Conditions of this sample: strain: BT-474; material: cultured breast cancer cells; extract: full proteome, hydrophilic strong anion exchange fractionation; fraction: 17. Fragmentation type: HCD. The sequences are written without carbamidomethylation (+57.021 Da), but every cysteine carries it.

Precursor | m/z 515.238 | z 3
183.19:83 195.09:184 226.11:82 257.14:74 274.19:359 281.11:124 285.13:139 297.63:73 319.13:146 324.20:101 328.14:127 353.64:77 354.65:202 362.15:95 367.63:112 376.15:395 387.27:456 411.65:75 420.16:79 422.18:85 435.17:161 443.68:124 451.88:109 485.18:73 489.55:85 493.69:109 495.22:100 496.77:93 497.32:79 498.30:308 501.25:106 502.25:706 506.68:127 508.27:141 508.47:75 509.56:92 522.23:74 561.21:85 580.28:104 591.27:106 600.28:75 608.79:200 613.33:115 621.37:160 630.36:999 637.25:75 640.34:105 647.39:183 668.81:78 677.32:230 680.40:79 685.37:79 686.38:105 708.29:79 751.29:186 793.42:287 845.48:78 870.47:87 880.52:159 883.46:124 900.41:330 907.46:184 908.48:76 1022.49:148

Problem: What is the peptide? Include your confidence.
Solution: [+43.0058]-FHGHDNYDQLVR
Match probability: 0.99
Also possible: none in contention

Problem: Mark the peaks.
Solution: 195.09: HG internal, 274.19: y2, 319.13: b5++, 328.14: b2, 367.63: b6-NH3++, 376.15: b6++, 387.27: y3, 451.88: y11+++, 498.30: y4-NH3, 506.68: b8-NH3++, 509.56: precursor-NH3+++, 580.28: y9++, 600.28: y10-NH3++, 608.79: y10++, 613.33: y5-NH3, 630.36: y5, 637.25: b5, 677.32: y11++, 751.29: b6, 793.42: y6, 907.46: y7, 1022.49: y8